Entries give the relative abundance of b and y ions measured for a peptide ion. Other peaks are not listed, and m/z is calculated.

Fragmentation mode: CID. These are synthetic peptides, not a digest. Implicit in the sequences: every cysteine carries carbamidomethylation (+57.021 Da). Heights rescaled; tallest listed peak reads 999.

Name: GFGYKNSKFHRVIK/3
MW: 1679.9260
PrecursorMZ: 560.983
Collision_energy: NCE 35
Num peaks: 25
205.097 50 b2+
260.197 10 y2+
262.119 40 b3+
326.716 40 y5++
359.265 10 y3+
400.250 90 y6++
425.182 20 b4+
441.727 20 b8++
464.298 20 y7++
507.814 40 y8++
515.366 120 y4+
553.277 10 b5+
564.835 50 y9++
583.791 60 b10++
628.883 200 y10++
652.425 160 y5+
661.841 40 b11++
667.320 30 b6+
710.415 130 y11++
711.375 130 b12++
738.925 999 y12++
754.352 80 b7+
767.917 549 b13++
799.494 140 y6+
882.447 60 b8+

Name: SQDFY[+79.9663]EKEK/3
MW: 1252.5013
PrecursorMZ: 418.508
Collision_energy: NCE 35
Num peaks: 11
202.629 10 y3++
216.098 140 b2+
331.125 30 b3+
388.665 20 y5++
404.250 30 y3+
462.199 130 y6++
519.713 999 y7++
533.293 20 y4+
554.205 20 b8++
583.742 20 y8++
776.323 40 y5+

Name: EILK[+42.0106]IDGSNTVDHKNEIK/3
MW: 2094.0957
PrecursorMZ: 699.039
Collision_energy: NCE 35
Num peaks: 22
243.134 20 b2+
260.197 20 y2+
356.218 30 b3+
384.722 30 y6++
442.235 20 y7++
526.324 40 b4+
599.315 10 y10++
606.827 20 b11++
639.408 30 b5+
642.831 20 y11++
664.341 20 b12++
671.341 110 y12++
728.855 589 y13++
754.435 10 b6+
768.436 20 y6+
785.397 999 y14++
870.450 230 y15++
883.463 10 y7+
918.460 60 b16++
926.992 220 y16++
975.002 10 b17++
983.534 10 y17++

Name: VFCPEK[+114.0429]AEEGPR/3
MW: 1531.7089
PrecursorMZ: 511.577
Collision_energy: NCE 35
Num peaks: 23
175.119 20 y1+
247.144 150 b2+
272.172 20 y2+
294.143 20 y5++
329.193 150 y3+
407.175 280 b3+
438.208 40 b6++
450.730 70 y7++
458.236 190 y4+
473.726 160 b7++
504.228 10 b4+
515.252 10 y8++
538.247 80 b8++
563.778 629 y9++
587.278 120 y5+
602.769 80 b9++
631.280 30 b10++
633.270 60 b5+
643.793 999 y10++
658.315 120 y6+
679.806 30 b11++
717.328 230 y11++
875.408 20 b6+

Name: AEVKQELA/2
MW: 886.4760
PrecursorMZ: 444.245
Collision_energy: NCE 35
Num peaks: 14
201.087 260 b2+
203.139 60 y2+
300.155 100 b3+
343.179 60 b6++
344.205 40 y6++
399.721 999 b7++
408.727 50 y7++
428.250 30 b4+
460.240 10 y4+
556.309 20 b5+
588.335 180 y5+
685.352 340 b6+
687.404 440 y6+
798.436 190 b7+

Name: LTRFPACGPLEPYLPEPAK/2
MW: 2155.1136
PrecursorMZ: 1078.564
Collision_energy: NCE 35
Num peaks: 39
315.203 120 y3+
371.240 30 b3+
444.245 20 y4+
518.309 30 b4+
541.298 380 y5+
557.297 20 b10++
654.382 80 y6+
655.853 30 y12++
670.345 20 b12++
686.398 50 b6+
735.869 10 y13++
751.877 40 b13++
808.419 40 b14++
817.445 20 y7+
819.913 20 y15++
846.429 60 b7+
856.945 20 b15++
893.448 20 y16++
903.451 50 b8+
914.498 769 y8+
921.466 40 b16++
969.993 20 b17++
971.498 170 y17++
1000.503 20 b9+
1005.511 140 b18++
1022.022 50 y18++
1043.541 100 y9+
1113.587 100 b10+
1242.630 979 b11+
1253.678 70 y11+
1310.699 100 y12+
1339.683 30 b12+
1470.730 40 y13+
1502.746 170 b13+
1615.830 999 b14+
1638.820 70 y15+
1712.883 30 b15+
1785.888 40 y16+
1841.925 440 b16+

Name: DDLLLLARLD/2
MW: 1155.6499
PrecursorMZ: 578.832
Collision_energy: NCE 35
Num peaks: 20
231.061 22 b2+
247.129 195 y2+
294.179 11 y5++
344.145 87 b3+
403.230 250 y3+
407.263 22 y7++
455.771 684 b8++
457.229 391 b4+
474.267 434 y4+
512.313 434 b9++
521.319 98 y9++
570.313 999 b5+
587.351 304 y5+
683.397 337 b6+
700.435 293 y6+
754.435 337 b7+
813.519 109 y7+
910.536 500 b8+
926.603 22 y8+
1023.620 54 b9+

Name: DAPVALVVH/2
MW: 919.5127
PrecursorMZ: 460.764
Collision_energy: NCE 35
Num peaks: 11
187.071 20 b2+
255.145 10 y2+
354.214 30 y3+
367.732 999 y7++
383.193 20 b4+
454.230 20 b5+
467.298 30 y4+
538.335 40 y5+
567.314 30 b6+
637.403 20 y6+
734.456 50 y7+

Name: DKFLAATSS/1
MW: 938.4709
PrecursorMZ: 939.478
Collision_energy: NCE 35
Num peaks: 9
391.198 10 b3+
504.282 160 b4+
549.288 60 y6+
575.319 270 b5+
646.356 529 b6+
696.356 40 y7+
747.404 669 b7+
824.451 130 y8+
834.436 999 b8+

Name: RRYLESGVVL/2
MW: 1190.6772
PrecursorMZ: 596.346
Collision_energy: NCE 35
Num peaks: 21
231.170 110 y2+
313.210 40 b2+
330.239 10 y3+
359.703 440 b5++
387.260 10 y4+
403.219 80 b6++
431.730 430 b7++
474.292 20 y5+
476.273 30 b3+
481.264 999 b8++
518.295 30 y9++
530.799 809 b9++
589.357 50 b4+
716.419 10 y7+
718.399 70 b5+
805.432 30 b6+
862.453 40 b7+
879.482 10 y8+
961.521 140 b8+
1035.583 50 y9+
1060.590 10 b9+